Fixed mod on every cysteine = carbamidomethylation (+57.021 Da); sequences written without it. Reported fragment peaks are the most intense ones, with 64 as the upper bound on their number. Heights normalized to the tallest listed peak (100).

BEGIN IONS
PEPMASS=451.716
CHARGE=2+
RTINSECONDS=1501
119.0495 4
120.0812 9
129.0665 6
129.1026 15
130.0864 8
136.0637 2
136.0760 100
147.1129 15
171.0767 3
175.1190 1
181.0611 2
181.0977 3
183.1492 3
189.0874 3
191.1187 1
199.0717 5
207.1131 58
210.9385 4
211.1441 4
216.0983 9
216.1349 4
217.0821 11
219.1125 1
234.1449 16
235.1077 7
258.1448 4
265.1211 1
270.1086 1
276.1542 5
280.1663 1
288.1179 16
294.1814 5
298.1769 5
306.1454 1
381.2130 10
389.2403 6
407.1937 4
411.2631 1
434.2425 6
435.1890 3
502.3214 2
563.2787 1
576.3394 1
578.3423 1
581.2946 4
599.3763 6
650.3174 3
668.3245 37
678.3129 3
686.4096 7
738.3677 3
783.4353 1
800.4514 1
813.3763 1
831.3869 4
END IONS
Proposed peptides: {"AYSEAFSK": "almost certain"}
Elemental formula: C41H59N9O14; Monoisotopic mass: 901.4181 Da; Intensity explained: 79%; Backbone bonds with an ion: 6 of 7; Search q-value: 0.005; Organism: Clostridioides difficile; Neutral mass: 901.417 Da; Order not shown by the fragments: E4-A5
Ions assigned:
imm F: 120.0812
y1-H2O: 129.1026
y1-NH3: 130.0864
imm Y: 136.0760
y1: 147.1129
int(SE-CO): 189.0874
int(AF-CO): 191.1187
int(SE-H2O): 199.0717
a2: 207.1131
y2-H2O: 216.1349
int(SE): 217.0821
int(AF): 219.1125
y2: 234.1449
b2: 235.1077
int(SEA-H2O): 270.1086
int(SEA): 288.1179
int(AFS): 306.1454
y3: 381.2130
y7-H2O 2+: 407.1937
y4-H2O: 434.2425
int(SEAF): 435.1890
y5-H2O: 563.2787
y5: 581.2946
y6-H2O: 650.3174
y6: 668.3245
y7-H2O: 813.3763
y7: 831.3869

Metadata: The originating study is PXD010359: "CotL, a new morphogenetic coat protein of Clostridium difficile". The sample comes from Clostridioides difficile 630. Sample conditions: strain: 630; material: spores; extract: total spore proteins, urea 8 M. Proteolytic enzyme: trypsin. These are HCD spectra acquired on Q Exactive HF.